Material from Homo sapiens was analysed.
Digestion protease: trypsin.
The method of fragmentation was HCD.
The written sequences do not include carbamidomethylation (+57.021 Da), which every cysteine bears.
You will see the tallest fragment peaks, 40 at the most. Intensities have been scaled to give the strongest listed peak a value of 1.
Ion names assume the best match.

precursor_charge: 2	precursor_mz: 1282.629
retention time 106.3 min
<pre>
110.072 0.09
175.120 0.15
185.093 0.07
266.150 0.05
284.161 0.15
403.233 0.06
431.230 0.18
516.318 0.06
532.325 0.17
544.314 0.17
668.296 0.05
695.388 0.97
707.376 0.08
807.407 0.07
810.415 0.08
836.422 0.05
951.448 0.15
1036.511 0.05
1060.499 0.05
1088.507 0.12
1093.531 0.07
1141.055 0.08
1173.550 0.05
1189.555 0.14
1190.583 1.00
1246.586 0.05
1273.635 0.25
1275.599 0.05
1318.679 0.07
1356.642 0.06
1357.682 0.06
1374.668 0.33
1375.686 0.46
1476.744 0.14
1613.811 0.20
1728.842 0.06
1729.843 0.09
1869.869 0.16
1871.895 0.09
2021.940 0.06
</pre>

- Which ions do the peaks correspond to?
  y1 +R (175.120), y4 +PLF (532.325), y5 +Y (695.388), y6 +D (810.415), y8 +PE (1036.511), y9 +G (1093.531), y10 +P (1190.583), y11 +K (1318.679), y13 +TG (1476.744), y14 +H (1613.811), y14^2 (807.407), y15 +D (1728.842), y19^2 (1141.055), b2 +SP (185.093), b3 +V (284.161), b4 +F (431.230), b5 +L (544.314), b6 +Y (707.376), b7 +E (836.422), b8 +D (951.448), b9 +H (1088.507), b10 +T (1189.555), b11 +G (1246.586), b12 +K (1374.668), b17 (1869.869), y10-17 (1173.550), y12-18 (1357.682), b3-18 (266.150), a4 (403.233), a5 (516.318), p-18^2 (1273.635), immonium H (110.072), y15 iso1 (1729.843)

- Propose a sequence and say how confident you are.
  SPVFLYEDHTGKPGPEDYPLFR
Confidence: 0.99

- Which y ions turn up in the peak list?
  y1, y4, y5, y6, y8, y9, y10, y11, y13, y14, y15 and y19.

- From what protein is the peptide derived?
  Collagen alpha-1(V) chain (COL5A1, P20908), residues 135 to 156.

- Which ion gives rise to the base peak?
  m/z 1190.583 is identified as y10, representing the last 10 residues (PGPEDYPLFR), charge 1+.

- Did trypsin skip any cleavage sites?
  Zero missed sites.